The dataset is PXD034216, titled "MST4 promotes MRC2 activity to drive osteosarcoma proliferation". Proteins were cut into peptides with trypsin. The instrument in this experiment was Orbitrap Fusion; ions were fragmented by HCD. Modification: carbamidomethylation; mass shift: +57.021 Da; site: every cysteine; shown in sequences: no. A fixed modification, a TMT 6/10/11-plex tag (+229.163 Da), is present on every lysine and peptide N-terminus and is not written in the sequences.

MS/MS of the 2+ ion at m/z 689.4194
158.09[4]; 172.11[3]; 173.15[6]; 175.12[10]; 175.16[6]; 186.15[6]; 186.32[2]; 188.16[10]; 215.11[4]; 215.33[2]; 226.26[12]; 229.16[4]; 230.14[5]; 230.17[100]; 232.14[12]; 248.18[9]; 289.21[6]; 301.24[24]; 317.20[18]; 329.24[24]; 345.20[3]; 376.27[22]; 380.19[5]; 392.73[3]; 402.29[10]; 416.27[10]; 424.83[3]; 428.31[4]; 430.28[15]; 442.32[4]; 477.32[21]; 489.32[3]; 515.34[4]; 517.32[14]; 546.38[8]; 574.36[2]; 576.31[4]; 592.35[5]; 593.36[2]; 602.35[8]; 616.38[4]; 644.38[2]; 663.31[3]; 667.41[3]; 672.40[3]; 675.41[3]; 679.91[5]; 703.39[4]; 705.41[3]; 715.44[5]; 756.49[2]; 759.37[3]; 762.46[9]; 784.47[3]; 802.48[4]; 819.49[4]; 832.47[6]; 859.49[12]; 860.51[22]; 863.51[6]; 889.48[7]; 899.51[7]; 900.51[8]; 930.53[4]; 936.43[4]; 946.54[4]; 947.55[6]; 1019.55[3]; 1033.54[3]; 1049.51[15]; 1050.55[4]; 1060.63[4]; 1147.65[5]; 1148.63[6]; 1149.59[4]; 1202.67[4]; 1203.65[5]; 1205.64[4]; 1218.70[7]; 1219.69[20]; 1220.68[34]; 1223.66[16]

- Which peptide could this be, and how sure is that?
  VSVTSEGIK 99%

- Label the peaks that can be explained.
  230.17 -> whole tag; 301.24 -> a(1); 329.24 -> b(1); 376.27 -> y(1); 416.27 -> b(2); 515.34 -> b(3); 546.38 -> y(3); 616.38 -> b(4); 762.46 -> y(5); 832.47 -> b(6); 863.51 -> y(6); 889.48 -> b(7)

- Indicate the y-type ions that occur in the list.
  y1, y3, y5 and y6.

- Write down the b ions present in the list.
  b1, b2, b3, b4, b6 and b7.

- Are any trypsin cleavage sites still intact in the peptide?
  None present.

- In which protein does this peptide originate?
  Protein AMN1 homolog (AMN1, Q8IY45), residues 100 to 108.